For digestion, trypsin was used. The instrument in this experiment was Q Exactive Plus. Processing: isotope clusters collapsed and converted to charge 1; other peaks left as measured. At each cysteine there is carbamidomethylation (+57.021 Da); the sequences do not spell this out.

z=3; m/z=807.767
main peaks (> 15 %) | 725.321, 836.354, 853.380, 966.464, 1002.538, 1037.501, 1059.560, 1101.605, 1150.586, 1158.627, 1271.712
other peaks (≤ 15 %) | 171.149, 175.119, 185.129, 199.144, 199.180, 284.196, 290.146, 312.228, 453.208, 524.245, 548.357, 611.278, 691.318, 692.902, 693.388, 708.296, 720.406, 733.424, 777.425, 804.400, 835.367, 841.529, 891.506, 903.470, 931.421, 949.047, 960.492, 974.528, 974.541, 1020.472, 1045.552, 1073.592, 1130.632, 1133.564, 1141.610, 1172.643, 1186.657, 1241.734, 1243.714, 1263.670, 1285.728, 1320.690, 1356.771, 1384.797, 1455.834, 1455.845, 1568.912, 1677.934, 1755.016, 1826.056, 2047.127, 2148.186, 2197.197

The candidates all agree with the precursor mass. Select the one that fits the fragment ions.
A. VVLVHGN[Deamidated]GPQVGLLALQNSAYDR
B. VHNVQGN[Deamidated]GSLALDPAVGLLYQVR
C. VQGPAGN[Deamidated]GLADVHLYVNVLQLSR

A.

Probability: 98%
Ions assigned: a2 171.15, y1 175.12, internal-LA 185.13, b2 199.14, internal-GLL 284.20, y2 290.15, b3 312.23, y3 453.21, y4 524.25, b5 548.36, y5 611.28, b14^2+ 692.90, y6-17 708.30, b7 720.41, y6 725.32, b8 777.43, y7-18 835.37, y7-17 836.35, y7 853.38, y8 966.46, a10 974.54, b10 1002.54, y9-17 1020.47, y9 1037.50, b11 1101.61, a12 1130.63, y10-17 1133.56, b12-17 1141.61, y10 1150.59, b12 1158.63, a13 1243.71, y11 1263.67, b13 1271.71, y12 1320.69, b14 1384.80, b15 1455.83, b16 1568.91